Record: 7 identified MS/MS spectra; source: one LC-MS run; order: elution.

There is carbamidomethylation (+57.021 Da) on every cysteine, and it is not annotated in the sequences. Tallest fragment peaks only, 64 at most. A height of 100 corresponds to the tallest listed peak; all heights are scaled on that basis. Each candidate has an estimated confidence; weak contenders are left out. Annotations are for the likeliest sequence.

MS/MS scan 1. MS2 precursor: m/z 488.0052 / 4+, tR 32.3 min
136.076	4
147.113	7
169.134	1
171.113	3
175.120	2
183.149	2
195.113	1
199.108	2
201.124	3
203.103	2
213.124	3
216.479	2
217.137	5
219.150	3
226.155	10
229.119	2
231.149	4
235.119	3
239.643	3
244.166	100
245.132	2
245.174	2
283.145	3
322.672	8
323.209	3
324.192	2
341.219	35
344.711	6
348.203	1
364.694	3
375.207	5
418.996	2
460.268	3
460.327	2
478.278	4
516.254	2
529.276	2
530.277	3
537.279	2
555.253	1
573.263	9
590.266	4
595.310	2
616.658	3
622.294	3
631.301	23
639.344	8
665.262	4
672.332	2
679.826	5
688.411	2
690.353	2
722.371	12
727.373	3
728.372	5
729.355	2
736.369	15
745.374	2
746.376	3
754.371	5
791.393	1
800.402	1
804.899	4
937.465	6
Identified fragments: 147.113 -> y1 +K, 244.166 -> y2 +P, 341.219 -> y3 +P, 171.113 -> y3 2+, 478.278 -> y4 +H, 239.643 -> y4 2+, 688.411 -> y6 +PI, 344.711 -> y6 2+, 639.344 -> y11 2+, 616.658 -> y16 3+, 573.263 -> b5, 672.332 -> b6 +V, 729.355 -> b7 +G, 631.301 -> b11 2+, 679.826 -> b12 2+ +P, 736.369 -> b13 2+ +I, 804.899 -> b14 2+ +H, 226.155 -> y2-H2O, 323.209 -> y3-H2O, 324.192 -> y3-NH3, 460.268 -> y4-H2O, 555.253 -> b5-H2O, 622.294 -> b11-H2O 2+, 203.103 -> a2, 195.113 -> int PP, 235.119 -> int HP, 348.203 -> int PIH
Peptide call: TEREGVGFNRDPIHPPK
Posterior probability: 99%
Modifications: none; Theoretical neutral mass: 1947.9915 Da; Error: +0.1 ppm; Share of listed intensity explained: 69%; Protein's organism: Ectocarpus siliculosus; Precursor neutral mass: 1947.992 Da; Residues whose order the peaks leave open: E2-G5, F8-D11

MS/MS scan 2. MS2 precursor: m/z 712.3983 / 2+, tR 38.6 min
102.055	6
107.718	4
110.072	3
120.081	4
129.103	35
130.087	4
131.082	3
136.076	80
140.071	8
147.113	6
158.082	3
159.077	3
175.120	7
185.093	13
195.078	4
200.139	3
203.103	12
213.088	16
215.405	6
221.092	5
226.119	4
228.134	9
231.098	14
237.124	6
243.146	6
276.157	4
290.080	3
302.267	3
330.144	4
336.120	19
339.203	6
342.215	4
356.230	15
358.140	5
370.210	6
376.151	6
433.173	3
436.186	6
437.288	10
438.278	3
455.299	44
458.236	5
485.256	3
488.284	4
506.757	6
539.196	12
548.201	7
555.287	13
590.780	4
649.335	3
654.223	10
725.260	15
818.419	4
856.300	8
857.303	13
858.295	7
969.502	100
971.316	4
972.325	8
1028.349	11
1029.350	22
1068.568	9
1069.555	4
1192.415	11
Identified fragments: 175.120 -> y1 +R, 488.284 -> y4 +EAL, 969.502 -> y9, 485.256 -> y9 2+, 1068.568 -> y10 +V, 228.134 -> b2 +IN, 356.230 -> b3 +K, 455.299 -> b4 +V, 342.215 -> y3-NH3, 339.203 -> b3-NH3, 437.288 -> b4-H2O, 200.139 -> a2, 102.055 -> immonium E
Peptide call: INKVPATPDEALR
Posterior probability: 90%
Modifications: none; Theoretical neutral mass: 1422.7831 Da; Error: -0.7 ppm; Share of listed intensity explained: 32%; Protein's organism: Ectocarpus siliculosus; Precursor neutral mass: 1422.782 Da; Residues whose order the peaks leave open: I1-N2, P5-D9, E10-L12

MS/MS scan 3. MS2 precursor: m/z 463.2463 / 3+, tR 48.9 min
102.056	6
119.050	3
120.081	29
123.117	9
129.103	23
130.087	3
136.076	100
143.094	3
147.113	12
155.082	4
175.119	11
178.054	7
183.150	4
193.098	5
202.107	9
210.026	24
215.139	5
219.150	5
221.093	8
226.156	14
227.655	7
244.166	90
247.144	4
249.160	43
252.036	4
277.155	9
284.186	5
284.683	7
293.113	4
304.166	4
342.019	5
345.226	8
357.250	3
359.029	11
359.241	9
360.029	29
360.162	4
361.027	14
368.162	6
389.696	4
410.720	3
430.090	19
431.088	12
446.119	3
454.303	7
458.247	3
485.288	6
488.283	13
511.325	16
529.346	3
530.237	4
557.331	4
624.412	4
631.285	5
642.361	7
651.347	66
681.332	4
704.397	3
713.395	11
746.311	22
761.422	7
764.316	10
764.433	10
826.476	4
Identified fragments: 147.113 -> y1 +K, 244.166 -> y2 +P, 357.250 -> y3 +L, 454.303 -> y4 +P, 227.655 -> y4 2+, 511.325 -> y5 +G, 624.412 -> y6 +L, 764.316 -> b6, 129.103 -> y1-H2O, 130.087 -> y1-NH3, 226.156 -> y2-H2O, 530.237 -> b4-H2O, 631.285 -> b5-H2O, 746.311 -> b6-H2O, 102.056 -> a1, 120.081 -> immonium F
Peptide call: EFRDTDLGPLPK
Posterior probability: 99%
Modifications: none; Theoretical neutral mass: 1386.7143 Da; Error: +2.0 ppm; Share of listed intensity explained: 32%; Protein's organism: Ectocarpus siliculosus; Precursor neutral mass: 1386.717 Da; Residues whose order the peaks leave open: E1-D6

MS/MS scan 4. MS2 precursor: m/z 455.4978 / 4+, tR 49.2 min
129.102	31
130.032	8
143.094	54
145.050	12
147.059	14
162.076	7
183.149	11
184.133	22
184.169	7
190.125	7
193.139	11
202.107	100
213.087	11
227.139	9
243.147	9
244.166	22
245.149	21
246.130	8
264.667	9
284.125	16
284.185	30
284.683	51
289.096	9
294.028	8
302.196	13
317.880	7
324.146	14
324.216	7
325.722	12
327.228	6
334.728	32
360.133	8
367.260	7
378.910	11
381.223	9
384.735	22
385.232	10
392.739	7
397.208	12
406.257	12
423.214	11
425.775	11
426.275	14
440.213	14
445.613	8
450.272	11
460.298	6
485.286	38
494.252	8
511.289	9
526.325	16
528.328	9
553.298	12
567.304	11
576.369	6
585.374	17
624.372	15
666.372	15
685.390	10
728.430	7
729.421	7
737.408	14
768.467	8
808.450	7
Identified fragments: 244.166 -> y2 +PK, 381.223 -> y3 +H, 567.304 -> y4 +W, 666.372 -> y5 +V, 737.408 -> y6 +A, 808.450 -> y7 +A, 494.252 -> y13 3+, 129.102 -> y1-H2O, 227.139 -> y2-NH3
Peptide call: VK(+14.02)PDALVCNAAVWHPK
Posterior probability: 90%
Modifications: methylation on K2; Theoretical neutral mass: 1817.9611 Da; Error: +0.6 ppm; Share of listed intensity explained: 13%; Protein's organism: Ectocarpus siliculosus; Precursor neutral mass: 1817.962 Da; Residues whose order the peaks leave open: V1-P3, D4-N9, P15-K16

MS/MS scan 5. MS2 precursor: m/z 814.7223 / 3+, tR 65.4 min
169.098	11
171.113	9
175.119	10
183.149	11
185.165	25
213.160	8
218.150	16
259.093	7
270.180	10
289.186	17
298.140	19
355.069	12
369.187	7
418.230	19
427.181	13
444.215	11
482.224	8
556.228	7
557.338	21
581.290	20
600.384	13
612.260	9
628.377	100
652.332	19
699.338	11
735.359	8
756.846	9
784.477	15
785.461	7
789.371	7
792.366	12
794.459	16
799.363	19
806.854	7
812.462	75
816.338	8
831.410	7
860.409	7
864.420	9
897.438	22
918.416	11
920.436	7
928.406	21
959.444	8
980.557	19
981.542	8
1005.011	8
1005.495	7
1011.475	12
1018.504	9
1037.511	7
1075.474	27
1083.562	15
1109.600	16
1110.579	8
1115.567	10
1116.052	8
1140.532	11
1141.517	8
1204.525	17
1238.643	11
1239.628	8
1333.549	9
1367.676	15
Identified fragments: 218.150 -> y2 +AK, 289.186 -> y3 +A, 418.230 -> y4 +E, 581.290 -> y5 +Y, 652.332 -> y6 +A, 799.363 -> y7 +M(+15.99), 928.406 -> y8 +E, 1075.474 -> y9 +F, 1204.525 -> y10 +E, 1333.549 -> y11 +E, 557.338 -> b5, 628.377 -> b6 +A, 812.462 -> b8 +PS, 980.557 -> b10 +PA, 1109.600 -> b11 +E, 1238.643 -> b12 +E, 1367.676 -> b13 +E, 1011.475 -> y9-CH4SO, 806.854 -> y14-H2O 2+, 794.459 -> b8-H2O, 600.384 -> a6, 169.098 -> int AP, 259.093 -> int EE, 298.140 -> int PAE, 427.181 -> int PAEE, 482.224 -> int PSPAE, 556.228 -> int PAEEE
Peptide call: RVTSLAPSPAEEEFEM(+15.99)AYEAAK
Posterior probability: 99%
Modifications: oxidation on M16; Theoretical neutral mass: 2441.1421 Da; Error: +1.2 ppm; Share of listed intensity explained: 60%; Protein's organism: Ectocarpus siliculosus; Precursor neutral mass: 2441.145 Da; Residues whose order the peaks leave open: R1-L5, P7-S8, P9-A10, A21-K22

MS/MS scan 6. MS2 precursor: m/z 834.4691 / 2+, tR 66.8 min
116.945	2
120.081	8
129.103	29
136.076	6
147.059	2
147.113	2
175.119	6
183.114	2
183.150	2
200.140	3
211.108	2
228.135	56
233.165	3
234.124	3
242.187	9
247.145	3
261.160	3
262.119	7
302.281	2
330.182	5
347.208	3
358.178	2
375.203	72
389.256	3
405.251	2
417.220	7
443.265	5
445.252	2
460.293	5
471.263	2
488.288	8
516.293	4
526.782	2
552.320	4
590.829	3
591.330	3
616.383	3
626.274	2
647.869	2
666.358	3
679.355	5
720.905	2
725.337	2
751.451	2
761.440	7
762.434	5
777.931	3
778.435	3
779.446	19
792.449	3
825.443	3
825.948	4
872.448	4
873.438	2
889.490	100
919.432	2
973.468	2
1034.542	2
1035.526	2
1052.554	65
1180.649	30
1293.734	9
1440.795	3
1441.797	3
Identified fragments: 175.119 -> y1 +R, 417.220 -> y4 +GAN, 516.293 -> y5 +V, 679.355 -> y6 +Y, 889.490 -> y8 +PI, 445.252 -> y8 2+, 1052.554 -> y9 +Y, 526.782 -> y9 2+, 1180.649 -> y10 +K, 590.829 -> y10 2+, 1293.734 -> y11 +L, 1440.795 -> y12 +F, 720.905 -> y12 2+, 777.931 -> y13 2+ +N, 228.135 -> b2 +IN, 375.203 -> b3 +F, 488.288 -> b4 +L, 616.383 -> b5 +K, 779.446 -> b6 +Y, 1035.526 -> y9-NH3, 211.108 -> b2-NH3, 358.178 -> b3-NH3, 471.263 -> b4-NH3, 761.440 -> b6-H2O, 200.140 -> a2, 347.208 -> a3, 460.293 -> a4, 751.451 -> a6, 825.948 -> p-NH3 2+, 233.165 -> int FL-CO, 234.124 -> int NF-CO, 242.187 -> int LK, 261.160 -> int FL, 262.119 -> int NF, 389.256 -> int FLK, 405.251 -> int LKY, 552.320 -> int FLKY, 120.081 -> immonium F, 136.076 -> immonium Y, 591.330 -> y10 2+ isotope, 778.435 -> y13 2+ isotope, 1441.797 -> y12 isotope
Peptide call: INFLKYPIYVGANR
Posterior probability: 99%
Modifications: none; Theoretical neutral mass: 1666.9195 Da; Error: +2.5 ppm; Share of listed intensity explained: 85%; Protein's organism: Ectocarpus siliculosus; Precursor neutral mass: 1666.924 Da; Residues whose order the peaks leave open: P7-I8, G11-N13

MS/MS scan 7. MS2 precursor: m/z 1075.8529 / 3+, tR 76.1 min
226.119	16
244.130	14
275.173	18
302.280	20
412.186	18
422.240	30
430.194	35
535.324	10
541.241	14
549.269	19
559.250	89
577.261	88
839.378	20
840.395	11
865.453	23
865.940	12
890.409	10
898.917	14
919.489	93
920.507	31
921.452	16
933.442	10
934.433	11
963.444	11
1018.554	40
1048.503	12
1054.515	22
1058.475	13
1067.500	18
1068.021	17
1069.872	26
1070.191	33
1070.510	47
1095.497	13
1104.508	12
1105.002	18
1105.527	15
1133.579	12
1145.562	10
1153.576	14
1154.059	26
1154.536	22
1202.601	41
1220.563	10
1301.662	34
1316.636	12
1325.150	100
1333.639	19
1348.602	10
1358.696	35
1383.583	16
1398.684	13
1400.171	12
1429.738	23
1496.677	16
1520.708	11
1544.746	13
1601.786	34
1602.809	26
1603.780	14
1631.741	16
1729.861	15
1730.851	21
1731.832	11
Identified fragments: 275.173 -> y3 +AGK, 422.240 -> y4 +F, 535.324 -> y5 +I, 919.489 -> y9, 1018.554 -> y10 +V, 1133.579 -> y11 +D, 1301.662 -> y13 +PA, 1358.696 -> y14 +G, 1429.738 -> y15 +A, 1544.746 -> y16 +D, 1601.786 -> y17 +G, 1729.861 -> y18 +K, 865.453 -> y18 2+, 1153.576 -> y23 2+, 1325.150 -> y26 2+ +PMD, 1398.684 -> y27 2+ +F, 430.194 -> b4, 577.261 -> b5 +F, 1383.583 -> b12, 1496.677 -> b13 +I, 898.917 -> b16 2+ +KGD, 934.433 -> b17 2+ +A, 1104.508 -> b21 2+, 1202.601 -> y24-NH3 2+, 1316.636 -> y26-NH3 2+, 412.186 -> b4-H2O, 559.250 -> b5-H2O, 890.409 -> b16-NH3 2+, 1095.497 -> b21-H2O 2+, 549.269 -> a5, 1070.191 -> p-NH3 3+, 226.119 -> int AGP, 244.130 -> int DK, 1105.002 -> b21 2+ isotope, 1730.851 -> y18 isotope
Peptide call: EGDKFPMDSTFQIKGDAGPADVPASEIFAGK
Posterior probability: 99%
Modifications: none; Theoretical neutral mass: 3224.5336 Da; Error: +1.0 ppm; Share of listed intensity explained: 67%; Protein's organism: Ectocarpus siliculosus; Precursor neutral mass: 3224.537 Da; Residues whose order the peaks leave open: E1-K4, P6-D8, S9-Q12, P19-A20, P23-E26, A29-K31

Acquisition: Organism: Ectocarpus siliculosus. The digesting enzyme was trypsin. MS2 spectra: HCD, acquired on Q Exactive HF-X.